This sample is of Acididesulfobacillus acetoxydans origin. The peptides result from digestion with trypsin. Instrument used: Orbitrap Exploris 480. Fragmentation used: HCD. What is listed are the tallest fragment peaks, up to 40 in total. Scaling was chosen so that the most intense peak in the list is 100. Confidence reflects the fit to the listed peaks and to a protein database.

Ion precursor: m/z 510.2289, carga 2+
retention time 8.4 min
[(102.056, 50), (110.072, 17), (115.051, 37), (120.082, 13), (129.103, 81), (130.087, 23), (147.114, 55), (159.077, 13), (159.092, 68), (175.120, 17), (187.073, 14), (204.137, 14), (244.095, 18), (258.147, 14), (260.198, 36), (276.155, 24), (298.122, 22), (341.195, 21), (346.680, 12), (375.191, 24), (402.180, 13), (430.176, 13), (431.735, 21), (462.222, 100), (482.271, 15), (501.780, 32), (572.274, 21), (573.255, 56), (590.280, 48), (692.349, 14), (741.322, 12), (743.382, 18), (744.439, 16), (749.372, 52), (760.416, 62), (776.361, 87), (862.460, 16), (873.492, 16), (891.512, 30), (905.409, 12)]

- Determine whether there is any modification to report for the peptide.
  No.

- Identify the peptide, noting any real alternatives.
  GGEWQGEEK (confidence 0.99)

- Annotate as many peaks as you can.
  102.056: imm. E | 115.051: b2 | 129.103: y1-H2O | 130.087: y1-NH3 | 147.114: y1 | 159.077: int GE-CO | 159.092: imm. W | 187.073: int GE | 244.095: b3 | 258.147: y2-H2O | 276.155: y2 | 402.180: a4 | 430.176: b4 | 462.222: y4 | 572.274: y5-H2O | 573.255: y5-NH3 | 590.280: y5 | 776.361: y6 | 905.409: y7